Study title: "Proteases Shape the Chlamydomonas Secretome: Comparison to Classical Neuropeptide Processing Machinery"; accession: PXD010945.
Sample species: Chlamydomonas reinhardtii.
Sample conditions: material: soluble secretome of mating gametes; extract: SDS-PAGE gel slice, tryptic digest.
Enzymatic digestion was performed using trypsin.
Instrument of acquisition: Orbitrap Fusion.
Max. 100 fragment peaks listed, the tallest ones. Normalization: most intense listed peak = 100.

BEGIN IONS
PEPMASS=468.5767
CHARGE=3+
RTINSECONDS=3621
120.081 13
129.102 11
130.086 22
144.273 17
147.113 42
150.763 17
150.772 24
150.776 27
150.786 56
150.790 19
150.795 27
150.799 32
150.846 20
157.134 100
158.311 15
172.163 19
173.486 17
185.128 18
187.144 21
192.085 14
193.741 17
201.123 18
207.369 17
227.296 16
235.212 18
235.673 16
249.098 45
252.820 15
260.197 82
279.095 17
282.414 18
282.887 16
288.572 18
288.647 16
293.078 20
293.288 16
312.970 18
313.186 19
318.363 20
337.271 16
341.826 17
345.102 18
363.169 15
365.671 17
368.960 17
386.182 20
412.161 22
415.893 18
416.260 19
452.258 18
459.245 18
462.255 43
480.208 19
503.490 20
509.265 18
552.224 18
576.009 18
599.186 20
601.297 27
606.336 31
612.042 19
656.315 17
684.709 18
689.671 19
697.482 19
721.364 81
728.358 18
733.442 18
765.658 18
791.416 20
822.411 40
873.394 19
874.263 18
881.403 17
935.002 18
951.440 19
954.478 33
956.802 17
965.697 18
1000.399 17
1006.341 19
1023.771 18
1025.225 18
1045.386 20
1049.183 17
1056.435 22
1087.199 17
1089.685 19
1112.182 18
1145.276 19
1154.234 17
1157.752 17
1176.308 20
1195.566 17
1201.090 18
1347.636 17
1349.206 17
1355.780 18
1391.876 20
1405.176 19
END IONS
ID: ALQHYTDLSDIK
Posterior probability: 0.99
Elemental formula: C62H98N16O21 | Calculated monoisotopic mass: 1402.7092 Da | Matched intensity: 19% | Bonds covered: 7 of 11 | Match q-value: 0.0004 | Measured neutral mass: 1402.708 Da | Order taken from the database: A1-L2, T6-L8, S9-D10
Peak assignments: y1 (147.113); y2 (260.197); y4 (462.255); y7 (791.416); y8 (954.478); b2 (185.128); b3 (313.186); y1-18 (129.102); y1-17 (130.086); y10-18(2+) (601.297); a2 (157.134)